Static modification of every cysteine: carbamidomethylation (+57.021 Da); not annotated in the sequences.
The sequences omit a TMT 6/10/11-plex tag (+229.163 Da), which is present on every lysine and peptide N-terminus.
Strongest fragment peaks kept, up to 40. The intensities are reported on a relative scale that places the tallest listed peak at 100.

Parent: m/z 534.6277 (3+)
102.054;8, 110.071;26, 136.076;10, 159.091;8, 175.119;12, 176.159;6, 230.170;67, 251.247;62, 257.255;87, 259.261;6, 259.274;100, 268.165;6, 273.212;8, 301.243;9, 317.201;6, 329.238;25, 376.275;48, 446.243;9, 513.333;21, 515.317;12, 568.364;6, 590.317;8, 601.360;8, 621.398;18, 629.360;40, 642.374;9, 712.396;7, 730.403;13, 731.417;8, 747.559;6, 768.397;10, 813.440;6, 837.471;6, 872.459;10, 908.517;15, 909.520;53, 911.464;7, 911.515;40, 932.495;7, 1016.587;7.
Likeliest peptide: VWNTTEEHK, probability 99%
Modifications: only the fixed ones
Calculated mass: 1600.8615 Da
Precursor error: -0.1 ppm
Intensity explained: 39%
Bond coverage: 7 of 8
From protein: Echinoderm microtubule-associated protein-like 6 (MGAL_10B049191, A0A8B6BJR3)
Organism: Mytilus galloprovincialis
Residues the ladder does not order: T5-E6
Assigned peaks: immonium E 102.054, immonium H 110.071, immonium W 159.091, intact tag 230.170, a1 301.243, b1 329.238, y1 376.275, y2 513.333, b2 515.317, a3 601.360, b3 629.360, y3 642.374, b4-H2O 712.396, b4 730.403, b5-H2O 813.440, y5 872.459

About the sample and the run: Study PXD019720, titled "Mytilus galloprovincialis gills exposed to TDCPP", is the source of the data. The sample analysed here came from Mytilus galloprovincialis. Sample conditions: run type: fraction series; material: gills; mixed conditions: control, solvent control (acetone) and TDCPP 10 µg/L at 7 and 28 days; extract: high pH reversed-phase peptide fraction; fraction: fraction 4. For digestion, trypsin was used. The instrument in this experiment was LTQ Orbitrap Elite.